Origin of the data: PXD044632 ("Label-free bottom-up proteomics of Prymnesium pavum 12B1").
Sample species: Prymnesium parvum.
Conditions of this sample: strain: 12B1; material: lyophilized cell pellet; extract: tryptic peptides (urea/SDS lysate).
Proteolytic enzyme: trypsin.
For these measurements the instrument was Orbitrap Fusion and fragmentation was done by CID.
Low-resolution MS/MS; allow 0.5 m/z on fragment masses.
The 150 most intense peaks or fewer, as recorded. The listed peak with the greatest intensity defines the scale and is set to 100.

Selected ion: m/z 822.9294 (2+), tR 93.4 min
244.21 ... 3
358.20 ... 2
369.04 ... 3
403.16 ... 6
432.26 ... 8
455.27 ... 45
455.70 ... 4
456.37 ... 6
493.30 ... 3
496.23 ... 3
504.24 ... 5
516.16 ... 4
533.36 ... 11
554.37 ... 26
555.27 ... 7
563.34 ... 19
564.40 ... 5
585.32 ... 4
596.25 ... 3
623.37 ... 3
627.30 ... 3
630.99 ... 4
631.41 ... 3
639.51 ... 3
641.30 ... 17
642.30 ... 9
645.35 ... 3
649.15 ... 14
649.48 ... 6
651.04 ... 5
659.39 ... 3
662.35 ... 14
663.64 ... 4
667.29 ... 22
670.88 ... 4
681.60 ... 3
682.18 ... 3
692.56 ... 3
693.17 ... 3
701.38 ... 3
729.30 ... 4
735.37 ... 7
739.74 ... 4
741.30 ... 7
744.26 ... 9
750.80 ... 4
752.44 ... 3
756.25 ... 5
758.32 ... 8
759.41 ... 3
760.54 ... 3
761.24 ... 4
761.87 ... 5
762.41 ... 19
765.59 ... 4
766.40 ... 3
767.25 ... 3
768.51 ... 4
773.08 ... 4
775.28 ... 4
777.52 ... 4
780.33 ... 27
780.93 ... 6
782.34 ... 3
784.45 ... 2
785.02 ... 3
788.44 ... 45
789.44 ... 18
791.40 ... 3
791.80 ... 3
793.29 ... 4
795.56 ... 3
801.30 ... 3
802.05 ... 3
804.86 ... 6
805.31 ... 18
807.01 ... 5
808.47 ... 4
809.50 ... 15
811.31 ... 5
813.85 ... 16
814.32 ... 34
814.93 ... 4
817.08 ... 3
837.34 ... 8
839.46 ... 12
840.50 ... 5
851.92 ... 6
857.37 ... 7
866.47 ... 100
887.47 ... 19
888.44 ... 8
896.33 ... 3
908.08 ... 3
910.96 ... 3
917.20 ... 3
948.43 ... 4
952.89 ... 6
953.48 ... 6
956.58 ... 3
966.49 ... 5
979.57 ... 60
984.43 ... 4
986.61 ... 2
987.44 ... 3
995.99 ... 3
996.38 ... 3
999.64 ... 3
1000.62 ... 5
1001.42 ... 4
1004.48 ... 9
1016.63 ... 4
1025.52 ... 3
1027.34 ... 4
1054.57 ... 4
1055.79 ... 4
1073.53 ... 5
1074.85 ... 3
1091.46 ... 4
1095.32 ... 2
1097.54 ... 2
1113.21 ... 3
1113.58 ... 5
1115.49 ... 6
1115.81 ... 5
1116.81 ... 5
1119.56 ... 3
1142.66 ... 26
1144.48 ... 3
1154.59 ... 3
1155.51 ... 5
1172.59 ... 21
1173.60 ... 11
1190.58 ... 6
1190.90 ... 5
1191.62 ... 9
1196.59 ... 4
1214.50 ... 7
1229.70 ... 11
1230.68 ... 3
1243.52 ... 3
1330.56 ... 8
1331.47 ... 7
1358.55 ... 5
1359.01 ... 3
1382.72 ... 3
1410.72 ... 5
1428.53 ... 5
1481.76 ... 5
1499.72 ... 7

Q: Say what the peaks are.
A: y2 +PK at 244.21, y3 +N at 358.20, y4 +P at 455.27, y5 +V at 554.37, y6 +S at 641.30, y7 +F at 788.44, y8 +V at 887.47, y9 +L at 1000.62, y11 +ND at 1229.70, b7 at 645.35, b8 +L at 758.32, b9 +V at 857.37, b10 +F at 1004.48, b11 +S at 1091.46, b12 +V at 1190.58, y6-H2O at 623.37, b7-H2O at 627.30, b9-H2O at 839.46, b10-NH3 at 987.44, b11-H2O at 1073.53, b12-H2O at 1172.59, b15-NH3 at 1481.76, prec-H2O++ at 814.32, y5 isotope at 555.27, y6 isotope at 642.30, b8 isotope at 759.41, y7 isotope at 789.44, y8 isotope at 888.44, y9 isotope at 1001.42, y11 isotope at 1230.68

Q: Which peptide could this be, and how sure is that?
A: SGGLTNDLVFSVPNPK
Certainty: 0.99